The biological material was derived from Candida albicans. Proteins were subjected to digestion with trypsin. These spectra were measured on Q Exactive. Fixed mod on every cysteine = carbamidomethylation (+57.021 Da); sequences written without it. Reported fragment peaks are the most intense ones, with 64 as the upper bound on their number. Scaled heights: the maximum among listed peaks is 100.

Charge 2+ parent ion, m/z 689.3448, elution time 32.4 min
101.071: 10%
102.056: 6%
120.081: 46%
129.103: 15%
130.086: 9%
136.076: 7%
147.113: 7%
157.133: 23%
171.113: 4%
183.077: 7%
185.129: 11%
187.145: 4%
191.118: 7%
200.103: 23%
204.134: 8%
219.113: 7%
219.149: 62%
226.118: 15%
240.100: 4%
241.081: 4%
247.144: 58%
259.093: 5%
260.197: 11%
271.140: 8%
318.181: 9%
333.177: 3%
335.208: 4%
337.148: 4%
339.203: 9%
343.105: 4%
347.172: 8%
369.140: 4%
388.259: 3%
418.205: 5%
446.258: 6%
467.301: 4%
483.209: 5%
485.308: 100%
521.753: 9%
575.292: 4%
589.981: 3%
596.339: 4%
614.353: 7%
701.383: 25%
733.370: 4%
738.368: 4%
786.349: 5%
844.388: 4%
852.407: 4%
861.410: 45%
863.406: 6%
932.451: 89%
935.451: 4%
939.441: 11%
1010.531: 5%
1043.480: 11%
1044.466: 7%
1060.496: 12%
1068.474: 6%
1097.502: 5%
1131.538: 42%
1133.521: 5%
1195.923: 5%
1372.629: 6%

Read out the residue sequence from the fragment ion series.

In neutral form, the 2+ precursor at m/z 689.3448 has a mass of 1376.675 Da.

Starting from water plus a proton (19.018), the y series reads from the C-terminus:
y1 147.113: +128.095 = K
y2 260.197: +113.084 = L/I
y3 388.259: +128.062 = Q
y4 485.308: +97.049 = P
y5 614.353: +129.045 = E
y6 701.383: +87.030 = S
y7 861.410: +160.027 = C(+57.02)
y8 932.451: +71.041 = A
y10 1131.538: +199.087 = a gap (could be A + Q, in either order)
Remaining mass between the last y ion and MH+: 246.14 = a gap (could be F + V, in either order)

b-ion ladder, read starting at the N-terminus, from a single proton (1.007):
b2 247.144: +246.137 = a gap (could be F + V, in either order)
b3 318.181: +71.037 = A

Between the cleavages of b 318.181 and y 932.451, by the precursor mass: 128.06 = Q

From these steps alone: {246.137}AQACSEPQLK. I and L are not distinguished.

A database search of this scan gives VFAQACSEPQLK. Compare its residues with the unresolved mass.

Gap 246.137 -> VF (246.137)
Calculated mass 1376.676 Da; observed 1376.675 Da.

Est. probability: 0.99
Ion assignments:
m/z 101.071: immonium Q
m/z 102.056: immonium E
m/z 120.081: immonium F
m/z 129.103: y1-18
m/z 130.086: y1-17
m/z 147.113: y1
m/z 191.118: int. FA-28
m/z 200.103: int. AQ
m/z 219.113: int. FA
m/z 219.149: a2
m/z 226.118: int. PQ
m/z 247.144: b2
m/z 260.197: y2
m/z 271.140: int. AQA
m/z 318.181: b3
m/z 339.203: int. PQL
m/z 347.172: int. FAQ
m/z 388.259: y3
m/z 467.301: y4-18
m/z 485.308: y4
m/z 521.753: y9-18^2
m/z 596.339: y5-18
m/z 614.353: y5
m/z 701.383: y6
m/z 844.388: y7-17
m/z 861.410: y7
m/z 932.451: y8
m/z 1043.480: y9-17
m/z 1131.538: y10